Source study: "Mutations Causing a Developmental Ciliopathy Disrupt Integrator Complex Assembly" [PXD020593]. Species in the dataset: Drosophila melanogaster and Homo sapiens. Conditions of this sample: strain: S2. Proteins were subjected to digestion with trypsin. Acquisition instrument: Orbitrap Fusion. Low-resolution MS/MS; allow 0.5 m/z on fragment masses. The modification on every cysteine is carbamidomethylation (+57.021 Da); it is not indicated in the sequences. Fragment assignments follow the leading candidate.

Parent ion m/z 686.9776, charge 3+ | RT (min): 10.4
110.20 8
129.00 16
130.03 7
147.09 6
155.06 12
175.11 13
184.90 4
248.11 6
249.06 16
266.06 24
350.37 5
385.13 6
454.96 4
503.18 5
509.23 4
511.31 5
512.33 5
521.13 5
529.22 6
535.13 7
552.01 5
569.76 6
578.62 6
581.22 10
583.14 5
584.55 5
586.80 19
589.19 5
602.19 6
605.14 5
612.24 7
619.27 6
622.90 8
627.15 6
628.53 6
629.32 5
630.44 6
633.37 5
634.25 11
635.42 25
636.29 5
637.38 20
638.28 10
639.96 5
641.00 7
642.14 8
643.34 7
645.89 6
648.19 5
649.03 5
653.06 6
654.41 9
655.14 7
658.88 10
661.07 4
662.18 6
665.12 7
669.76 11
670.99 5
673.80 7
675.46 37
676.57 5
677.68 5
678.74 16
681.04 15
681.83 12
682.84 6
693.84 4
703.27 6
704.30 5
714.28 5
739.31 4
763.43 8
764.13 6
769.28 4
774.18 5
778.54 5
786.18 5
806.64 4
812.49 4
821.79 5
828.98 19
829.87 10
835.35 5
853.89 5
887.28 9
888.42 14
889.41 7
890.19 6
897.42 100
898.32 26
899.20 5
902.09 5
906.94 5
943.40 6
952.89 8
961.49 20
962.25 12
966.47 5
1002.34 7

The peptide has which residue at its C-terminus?
Arginine [R].

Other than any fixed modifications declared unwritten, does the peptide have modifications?
None.

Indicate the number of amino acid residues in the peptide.
It contains 17 residues.

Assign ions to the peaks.
175.11 y1 +R; 503.18 y4 +QAE; 703.27 y6 +AE; 887.28 y8 +LA; 637.38 y11++ +RDD; 763.43 y13++ +HD; 828.98 y14++ +M; 897.42 y15++ +H; 961.49 y16++ +Q; 266.06 b2 +HQ; 786.18 b6; 586.80 b9++ +RDD; 678.74 b11++ +LA; 888.42 y15-H2O++; 249.06 b2-NH3; 634.25 b10-H2O++; 669.76 b11-H2O++; 681.04 p-H2O+++; 110.20 imm. H

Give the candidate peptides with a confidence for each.
HQHMHDRDDLAAEQAER [99%]